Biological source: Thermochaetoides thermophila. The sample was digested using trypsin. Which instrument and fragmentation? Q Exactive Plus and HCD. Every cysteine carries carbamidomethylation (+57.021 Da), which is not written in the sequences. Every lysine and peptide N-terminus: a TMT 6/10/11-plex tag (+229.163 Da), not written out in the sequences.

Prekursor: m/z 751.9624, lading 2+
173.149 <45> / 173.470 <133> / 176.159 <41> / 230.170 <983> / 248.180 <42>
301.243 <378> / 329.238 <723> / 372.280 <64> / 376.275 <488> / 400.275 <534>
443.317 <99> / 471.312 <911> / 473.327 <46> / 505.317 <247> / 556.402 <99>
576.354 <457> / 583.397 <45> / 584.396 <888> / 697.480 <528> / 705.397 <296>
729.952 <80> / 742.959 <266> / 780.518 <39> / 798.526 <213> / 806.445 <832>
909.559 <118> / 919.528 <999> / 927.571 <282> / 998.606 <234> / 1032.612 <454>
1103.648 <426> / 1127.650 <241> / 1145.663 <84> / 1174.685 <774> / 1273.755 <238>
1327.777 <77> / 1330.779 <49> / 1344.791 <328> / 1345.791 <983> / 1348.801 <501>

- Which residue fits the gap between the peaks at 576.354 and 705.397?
  Peak-to-peak difference 129.043; matches glutamate (E), residue mass 129.043.

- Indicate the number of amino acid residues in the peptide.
  Residue count: 10.

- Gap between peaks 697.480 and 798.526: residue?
  Gap: 101.046 | Match: threonine (T) | Residue mass: 101.048

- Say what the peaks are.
  376.275,y1 +K
505.317,y2 +E
576.354,y3 +A
705.397,y4 +E
806.445,y5 +T
919.528,y6 +L
1032.612,y7 +I
1103.648,y8 +A
1174.685,y9 +A
329.238,b1 +V
400.275,b2 +A
471.312,b3 +A
584.396,b4 +I
697.480,b5 +L
798.526,b6 +T
927.571,b7 +E
998.606,b8 +A
1127.650,b9 +E
780.518,b6-H2O
909.559,b7-H2O
301.243,a1
372.280,a2
443.317,a3
556.402,a4
742.959,precursor-H2O++
230.170,tag ion

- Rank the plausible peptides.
  VAAILTEAEK (firm)

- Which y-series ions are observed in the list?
  y1, y2, y3, y4, y5, y6, y7, y8 and y9.

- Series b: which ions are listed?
  b1, b2, b3, b4, b5, b6, b7, b8 and b9.

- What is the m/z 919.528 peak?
  The peak at m/z 919.528 comes from y6, that is, the last 6 residues (LTEAEK), charge 1+.